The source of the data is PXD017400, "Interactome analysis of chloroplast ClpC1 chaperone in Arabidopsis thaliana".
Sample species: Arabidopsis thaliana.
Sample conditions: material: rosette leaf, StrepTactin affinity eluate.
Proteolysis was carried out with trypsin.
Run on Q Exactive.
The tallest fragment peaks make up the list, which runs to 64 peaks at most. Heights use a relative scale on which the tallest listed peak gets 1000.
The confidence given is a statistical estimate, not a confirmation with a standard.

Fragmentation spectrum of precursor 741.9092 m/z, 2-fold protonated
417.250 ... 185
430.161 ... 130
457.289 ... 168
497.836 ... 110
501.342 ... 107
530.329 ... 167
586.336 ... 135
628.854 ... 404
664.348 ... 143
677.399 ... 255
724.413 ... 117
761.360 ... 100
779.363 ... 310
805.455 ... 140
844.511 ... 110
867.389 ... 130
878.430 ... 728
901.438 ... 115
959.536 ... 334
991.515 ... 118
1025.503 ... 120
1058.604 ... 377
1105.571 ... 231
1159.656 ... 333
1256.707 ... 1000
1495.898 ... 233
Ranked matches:
1. PEPTVDETIQILK [confident, 99%]
Modified residues: none | Formula: C66H111N15O23 | Precursor error: +4.1 ppm | Cleavages seen: 6 of 12 | Protein's organism: Arabidopsis thaliana | Stretches of unproven order: P1-E2, E7-I9, Q10-K13
Assigned peaks: y4 at 501.34, y11²⁺ at 628.85, y7 at 844.51, y8 at 959.54, y9 at 1058.60, y10 at 1159.66, y11 at 1256.71